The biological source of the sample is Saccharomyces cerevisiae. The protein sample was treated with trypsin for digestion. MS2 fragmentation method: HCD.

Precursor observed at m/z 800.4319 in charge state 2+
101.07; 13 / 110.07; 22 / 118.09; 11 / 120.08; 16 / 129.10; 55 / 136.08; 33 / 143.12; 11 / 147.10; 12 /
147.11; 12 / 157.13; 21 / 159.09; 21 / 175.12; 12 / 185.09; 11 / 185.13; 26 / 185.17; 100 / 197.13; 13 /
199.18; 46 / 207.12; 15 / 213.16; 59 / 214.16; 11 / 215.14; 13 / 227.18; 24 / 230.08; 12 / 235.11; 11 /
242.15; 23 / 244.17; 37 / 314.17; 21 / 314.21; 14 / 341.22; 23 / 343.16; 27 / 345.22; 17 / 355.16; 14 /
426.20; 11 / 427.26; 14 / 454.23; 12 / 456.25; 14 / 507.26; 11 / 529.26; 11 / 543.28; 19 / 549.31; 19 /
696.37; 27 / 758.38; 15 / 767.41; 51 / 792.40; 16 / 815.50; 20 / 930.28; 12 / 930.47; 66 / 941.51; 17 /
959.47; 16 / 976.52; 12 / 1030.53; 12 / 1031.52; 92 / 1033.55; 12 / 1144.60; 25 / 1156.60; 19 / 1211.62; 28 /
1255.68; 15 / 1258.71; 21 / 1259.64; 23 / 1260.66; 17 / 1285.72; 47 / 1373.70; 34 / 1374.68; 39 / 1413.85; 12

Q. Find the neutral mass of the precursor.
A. Neutral mass: 1598.849 Da; formula: (m/z − 1.00728) × 2.

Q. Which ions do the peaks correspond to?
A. 120.08 (Imm-F), 136.08 (Imm-Y), 175.12 (y1), 199.18 (a2), 227.18 (b2), 341.22 (b3), 343.16 (LND internal), 456.25 (b4), 507.26 (y9-H2O^2+), 549.31 (y5), 696.37 (y6), 767.41 (y7), 930.47 (y8), 1031.52 (y9), 1033.55 (b9-H2O), 1144.60 (y10), 1259.64 (y11), 1373.70 (y12)

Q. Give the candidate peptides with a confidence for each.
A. LLNDLTYAFSSSLR
Est. probability: 90%
Not ruled out: -

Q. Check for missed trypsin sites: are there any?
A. None present.

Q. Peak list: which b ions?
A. b2, b3 and b4.

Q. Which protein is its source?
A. Mitochondrial distribution and morphology protein 10 (MDM10, P18409), residues 378 to 391.